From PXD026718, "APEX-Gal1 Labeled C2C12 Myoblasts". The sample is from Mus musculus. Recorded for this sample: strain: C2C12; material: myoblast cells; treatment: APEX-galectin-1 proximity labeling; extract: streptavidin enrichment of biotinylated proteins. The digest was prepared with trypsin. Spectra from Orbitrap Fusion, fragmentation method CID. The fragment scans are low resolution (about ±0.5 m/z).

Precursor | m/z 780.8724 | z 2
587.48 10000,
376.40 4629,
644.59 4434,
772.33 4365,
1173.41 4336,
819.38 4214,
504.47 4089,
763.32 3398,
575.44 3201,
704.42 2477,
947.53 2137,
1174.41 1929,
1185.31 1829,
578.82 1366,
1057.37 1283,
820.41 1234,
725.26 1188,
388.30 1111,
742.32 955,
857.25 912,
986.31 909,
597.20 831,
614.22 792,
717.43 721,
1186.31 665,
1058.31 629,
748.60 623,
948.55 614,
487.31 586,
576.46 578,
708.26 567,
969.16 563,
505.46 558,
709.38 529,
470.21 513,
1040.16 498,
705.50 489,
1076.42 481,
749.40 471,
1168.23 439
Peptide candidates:
#1 SGENPEQDEAQK[TMT6plex] [0.99]
Share of listed intensity explained: 86% | Bond coverage: 9 of 11 | Protein: Sterol O-acyltransferase 1 (Soat1, Q61263) | Protein positions: 10-21 | Species: Mus musculus
Peak assignments:
mz,ion
376.40,y1
388.30,b4
487.31,y2-NH3
504.47,y2
505.46,y2 isotope
575.44,y3
576.46,y3 isotope
587.48,y8++
597.20,b6-NH3
614.22,b6
644.59,y9++
704.42,y4
705.50,y4 isotope
725.26,b7-NH3
742.32,b7
772.33,p-H2O++
819.38,y5
820.41,y5 isotope
857.25,b8
947.53,y6
948.55,y6 isotope
986.31,b9
1057.37,b10
1058.31,b10 isotope
1076.42,y7
1173.41,y8
1174.41,y8 isotope
1185.31,b11
1186.31,b11 isotope